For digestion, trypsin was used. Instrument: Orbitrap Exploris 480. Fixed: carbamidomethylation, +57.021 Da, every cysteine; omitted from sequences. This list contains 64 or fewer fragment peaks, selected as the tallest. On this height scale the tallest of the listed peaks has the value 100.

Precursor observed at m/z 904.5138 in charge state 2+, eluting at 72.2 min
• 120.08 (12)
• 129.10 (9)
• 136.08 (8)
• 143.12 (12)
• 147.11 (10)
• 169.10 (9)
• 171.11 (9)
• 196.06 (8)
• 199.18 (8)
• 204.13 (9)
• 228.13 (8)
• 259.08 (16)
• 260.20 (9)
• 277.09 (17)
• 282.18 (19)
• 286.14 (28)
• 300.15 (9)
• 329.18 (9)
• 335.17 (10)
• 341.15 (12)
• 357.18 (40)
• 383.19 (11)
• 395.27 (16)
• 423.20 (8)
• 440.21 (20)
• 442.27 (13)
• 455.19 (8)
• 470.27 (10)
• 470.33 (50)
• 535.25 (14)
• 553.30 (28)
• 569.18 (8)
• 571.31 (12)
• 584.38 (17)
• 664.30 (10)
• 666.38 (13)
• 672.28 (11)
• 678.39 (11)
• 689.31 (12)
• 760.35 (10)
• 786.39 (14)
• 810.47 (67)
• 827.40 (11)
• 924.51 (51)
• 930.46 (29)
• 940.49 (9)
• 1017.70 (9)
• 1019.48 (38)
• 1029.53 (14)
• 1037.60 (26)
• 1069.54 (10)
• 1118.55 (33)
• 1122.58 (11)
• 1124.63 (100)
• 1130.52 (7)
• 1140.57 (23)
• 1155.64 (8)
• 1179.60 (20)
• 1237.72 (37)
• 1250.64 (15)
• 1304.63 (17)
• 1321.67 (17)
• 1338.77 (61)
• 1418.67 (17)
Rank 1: GIDALTISINPENPLLK (0.99)
Molecular formula: C81H138N20O26 | Calculated monoisotopic mass: 1807.0091 Da | Precursor mass error: +2.2 ppm | Cleavages seen: 13 of 16 | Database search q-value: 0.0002 | Neutral mass: 1807.013 Da | Termini: one end was not made by the enzyme | Residues whose order the peaks leave open: G1-I2, P11-E12, P14-L15
Annotation: 147.11 [y1 +K], 260.20 [y2 +L], 470.33 [y4 +PL], 584.38 [y5 +N], 810.47 [y7 +PE], 924.51 [y8 +N], 1037.60 [y9 +I], 1124.63 [y10 +S], 1237.72 [y11 +I], 1338.77 [y12 +T], 171.11 [b2 +GI], 286.14 [b3 +D], 357.18 [b4 +A], 470.27 [b5 +L], 571.31 [b6 +T], 129.10 [y1-H2O], 553.30 [b6-H2O], 666.38 [b7-H2O], 1321.67 [b13-NH3], 143.12 [a2], 329.18 [a4], 442.27 [a5], 228.13 [int(IN)], 300.15 [int(IDA)], 341.15 [int(NPE)], 455.19 [int(NPEN)]